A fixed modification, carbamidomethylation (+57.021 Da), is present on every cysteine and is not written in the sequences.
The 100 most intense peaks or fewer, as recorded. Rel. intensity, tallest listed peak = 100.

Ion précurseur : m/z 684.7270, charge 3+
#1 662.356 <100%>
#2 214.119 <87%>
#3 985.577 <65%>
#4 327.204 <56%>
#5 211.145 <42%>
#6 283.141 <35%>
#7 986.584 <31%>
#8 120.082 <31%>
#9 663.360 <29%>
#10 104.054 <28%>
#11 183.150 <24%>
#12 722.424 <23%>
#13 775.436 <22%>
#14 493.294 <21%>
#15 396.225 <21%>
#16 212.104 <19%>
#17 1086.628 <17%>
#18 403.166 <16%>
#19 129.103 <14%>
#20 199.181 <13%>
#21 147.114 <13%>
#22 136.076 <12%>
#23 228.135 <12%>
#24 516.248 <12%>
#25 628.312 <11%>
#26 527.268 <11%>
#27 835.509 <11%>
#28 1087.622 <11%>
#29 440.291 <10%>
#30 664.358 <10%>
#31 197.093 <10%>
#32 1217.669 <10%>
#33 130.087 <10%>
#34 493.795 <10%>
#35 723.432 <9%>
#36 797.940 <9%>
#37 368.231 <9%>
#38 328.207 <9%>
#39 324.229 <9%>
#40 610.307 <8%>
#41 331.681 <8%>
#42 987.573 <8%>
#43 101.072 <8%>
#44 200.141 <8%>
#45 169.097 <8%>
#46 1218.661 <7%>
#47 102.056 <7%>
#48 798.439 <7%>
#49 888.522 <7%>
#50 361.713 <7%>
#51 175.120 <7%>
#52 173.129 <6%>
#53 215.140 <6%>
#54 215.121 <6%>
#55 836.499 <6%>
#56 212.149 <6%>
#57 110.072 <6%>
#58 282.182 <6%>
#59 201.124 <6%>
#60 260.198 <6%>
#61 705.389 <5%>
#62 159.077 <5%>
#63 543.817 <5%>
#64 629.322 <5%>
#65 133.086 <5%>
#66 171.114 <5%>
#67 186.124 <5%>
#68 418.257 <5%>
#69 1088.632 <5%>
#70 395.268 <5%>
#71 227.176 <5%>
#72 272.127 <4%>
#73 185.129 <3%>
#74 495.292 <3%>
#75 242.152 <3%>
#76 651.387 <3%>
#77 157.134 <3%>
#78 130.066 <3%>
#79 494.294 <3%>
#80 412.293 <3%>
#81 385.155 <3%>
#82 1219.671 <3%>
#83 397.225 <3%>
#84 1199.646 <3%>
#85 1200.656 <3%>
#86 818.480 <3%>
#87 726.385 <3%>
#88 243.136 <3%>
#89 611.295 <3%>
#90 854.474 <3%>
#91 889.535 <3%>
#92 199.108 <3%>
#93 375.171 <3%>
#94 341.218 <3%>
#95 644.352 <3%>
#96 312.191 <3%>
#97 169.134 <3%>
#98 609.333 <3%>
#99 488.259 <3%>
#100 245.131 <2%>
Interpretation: VNIIPNALMTPLIPSSMIK [99%]
Molecular formula: C93H162N22O25S2
Precursor mass error: +3.3 ppm
Matched intensity: 82%
Bond coverage: 13 of 18
Organism: Homo sapiens
Neutral mass: 2051.159 Da
Ions assigned:
| m/z | ion |
|---|---|
| 104.054 | immonium M |
| 129.103 | y1-H2O |
| 130.087 | y1-NH3 |
| 147.114 | y1 |
| 157.134 | int AL-CO |
| 171.114 | int TP-CO |
| 183.150 | int IP-CO |
| 185.129 | int AL |
| 186.124 | a2 |
| 197.093 | b2-NH3 |
| 199.108 | int TP |
| 199.181 | int II-CO |
| 200.141 | int NI-CO |
| 211.145 | int IP |
| 212.104 | int PN |
| 212.149 | int IP iso1 |
| 214.119 | b2 |
| 215.121 | b2 iso1 |
| 227.176 | int II |
| 228.135 | int NI |
| 245.131 | int LM |
| 260.198 | y2 |
| 272.127 | int PSS |
| 283.141 | int PNA |
| 312.191 | int TPL |
| 324.229 | int IIP |
| 327.204 | b3 |
| 328.207 | b3 iso1 |
| 331.681 | y6++ |
| 341.218 | int NII |
| 396.225 | int IPNA |
| 397.225 | int IPNA iso1 |
| 403.166 | int PSSM |
| 412.293 | a4 |
| 440.291 | b4 |
| 493.294 | y9++ |
| 493.795 | y9++ iso1 |
| 494.294 | y9++ iso2 |
| 516.248 | int PSSMI |
| 527.268 | int PNALM |
| 543.817 | y10++ |
| 609.333 | y11++ |
| 628.312 | int PNALMT |
| 644.352 | y6-H2O |
| 651.387 | b6 |
| 662.356 | y6 |
| 663.360 | y6 iso1 |
| 664.358 | y6 iso2 |
| 705.389 | b7-NH3 |
| 722.424 | b7 |
| 723.432 | b7 iso1 |
| 775.436 | y7 |
| 797.940 | y15-H2O++ |
| 798.439 | y15-H2O++ iso1 |
| 818.480 | b8-NH3 |
| 835.509 | b8 |
| 854.474 | y16-H2O++ |
| 888.522 | y8 |
| 985.577 | y9 |
| 986.584 | y9 iso1 |
| 1086.628 | y10 |
| 1087.622 | y10 iso1 |
| 1088.632 | y10 iso2 |
| 1199.646 | y11-H2O |
| 1200.656 | y11-H2O iso1 |
| 1217.669 | y11 |

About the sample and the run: The sample originates from Homo sapiens. Sample conditions: material: cell line; clinical group: cervical cancer; strain: ME180C13. Proteins were digested with trypsin. Peptide fragmentation: HCD.